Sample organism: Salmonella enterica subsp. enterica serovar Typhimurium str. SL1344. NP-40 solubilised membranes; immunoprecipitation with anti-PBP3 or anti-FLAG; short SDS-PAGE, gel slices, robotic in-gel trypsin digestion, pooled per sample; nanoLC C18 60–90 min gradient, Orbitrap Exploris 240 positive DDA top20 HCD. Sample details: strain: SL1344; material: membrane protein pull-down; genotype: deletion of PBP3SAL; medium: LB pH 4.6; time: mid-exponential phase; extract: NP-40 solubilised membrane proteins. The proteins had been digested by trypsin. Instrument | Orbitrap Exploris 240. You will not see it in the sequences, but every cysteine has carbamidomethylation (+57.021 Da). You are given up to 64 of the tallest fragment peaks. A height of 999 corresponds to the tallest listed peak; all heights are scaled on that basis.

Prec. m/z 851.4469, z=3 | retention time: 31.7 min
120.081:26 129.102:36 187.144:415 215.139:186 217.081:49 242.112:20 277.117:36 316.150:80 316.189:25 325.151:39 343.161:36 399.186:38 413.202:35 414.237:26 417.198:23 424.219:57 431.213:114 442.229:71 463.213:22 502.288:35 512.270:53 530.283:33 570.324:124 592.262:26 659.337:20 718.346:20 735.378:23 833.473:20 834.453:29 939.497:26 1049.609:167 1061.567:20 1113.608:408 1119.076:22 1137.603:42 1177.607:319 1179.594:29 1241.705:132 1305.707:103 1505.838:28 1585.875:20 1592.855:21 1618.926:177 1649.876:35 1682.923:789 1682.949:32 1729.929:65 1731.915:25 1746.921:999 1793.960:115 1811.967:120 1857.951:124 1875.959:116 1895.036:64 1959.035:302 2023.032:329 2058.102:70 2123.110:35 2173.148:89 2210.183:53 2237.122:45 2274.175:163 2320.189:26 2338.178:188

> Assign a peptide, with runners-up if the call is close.
TITDVFEPGSTVKPM[Oxidation]VVM[Oxidation]TALQR
Confidence: 99%

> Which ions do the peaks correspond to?
ion	m/z
immonium F	120.081
a2	187.144
b2	215.139
internal-TD	217.081
internal-PGS	242.112
internal-FE	277.117
internal-TDV	316.150
b3	316.189
internal-PGST	343.161
b4-H2O	413.202
internal-TALQ	414.237
b4	431.213
internal-PGSTV	442.229
a5	502.288
b5-H2O	512.270
b5	530.283
internal-PGSTVK	570.324
b6-H2O	659.337
y6-NH3	718.346
y6	735.378
y7	834.453
y19++	1061.567
y10-CH4SO	1113.608
y20++	1119.076
y10	1177.607
y11-CH4SO	1241.705
y11	1305.707
y13	1505.838
y15-CH4SO	1585.875
y14	1592.855
y15	1649.876
y16-CH4SO	1682.923
y16-NH3	1729.929
y16	1746.921
y17-CH4SO	1811.967
y17-H2O	1857.951
y17	1875.959
y18-CH4SO	1959.035
y18	2023.032
y19-CH4SO	2058.102
y20-CH4SO	2173.148
y20	2237.122
y21-CH4SO	2274.175
y21-H2O	2320.189
y21	2338.178

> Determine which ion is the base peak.
m/z 1746.921 is identified as y16, representing the last 16 residues (PGSTVKPMVVMTALQR), charge 1+.

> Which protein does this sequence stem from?
Peptidoglycan D,D-transpeptidase FtsI (ftsI, A0A718VQD0, Salmonella typhimurium), residues 298 to 320; number of other genes with the same peptide: 5.

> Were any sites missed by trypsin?
None present.